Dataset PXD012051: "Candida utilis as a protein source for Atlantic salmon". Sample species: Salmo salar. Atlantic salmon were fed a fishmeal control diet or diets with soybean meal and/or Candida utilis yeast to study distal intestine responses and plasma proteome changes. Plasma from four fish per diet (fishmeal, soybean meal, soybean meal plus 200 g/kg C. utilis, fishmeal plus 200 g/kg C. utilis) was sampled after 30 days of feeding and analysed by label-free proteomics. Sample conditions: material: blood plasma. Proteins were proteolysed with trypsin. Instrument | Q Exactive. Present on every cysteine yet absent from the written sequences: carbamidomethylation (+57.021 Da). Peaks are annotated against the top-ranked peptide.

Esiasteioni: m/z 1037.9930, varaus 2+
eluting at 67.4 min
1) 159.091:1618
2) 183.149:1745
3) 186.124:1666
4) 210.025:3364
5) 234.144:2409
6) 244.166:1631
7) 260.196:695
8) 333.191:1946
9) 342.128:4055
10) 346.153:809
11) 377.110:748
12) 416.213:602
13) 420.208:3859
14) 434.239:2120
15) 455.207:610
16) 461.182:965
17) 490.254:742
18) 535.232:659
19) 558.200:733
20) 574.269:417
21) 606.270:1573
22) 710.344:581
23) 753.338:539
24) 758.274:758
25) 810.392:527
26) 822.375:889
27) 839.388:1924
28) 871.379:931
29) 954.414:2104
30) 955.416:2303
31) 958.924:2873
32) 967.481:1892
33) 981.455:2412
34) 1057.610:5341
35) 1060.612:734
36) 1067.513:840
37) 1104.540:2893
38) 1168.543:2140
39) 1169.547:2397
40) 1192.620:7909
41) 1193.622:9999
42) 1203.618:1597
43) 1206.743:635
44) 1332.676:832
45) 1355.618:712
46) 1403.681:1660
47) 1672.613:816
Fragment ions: 333.191 [y_2+ +WK]; 434.239 [y_3+ +T]; 710.344 [y_5+ +FE]; 839.388 [y_6+ +E]; 967.481 [y_7+ +K]; 1104.540 [y_8+ +H]; 1203.618 [y_9+ +V]; 1332.676 [y_10+ +E]; 1403.681 [y_11+ +A]; 981.455 [y_16++]; 822.375 [y_6-NH3+]; 954.414 [b_9-NH3+]; 159.091 [Imm-W]; 955.416 [b_9-NH3+ iso1]
Leading candidate: LQDGEEAEVHKEFETWK (prob. 99%)
Mods: none; Monoisotopic mass: 2073.9643 Da; Precursor mass error: +3.4 ppm; Share of listed intensity explained: 28%; Backbone bonds with an ion: 10 of 16; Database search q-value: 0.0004; Taxon: Salmo salar; Residues the ladder does not order: Q2-E6, F13-E14, W16-K17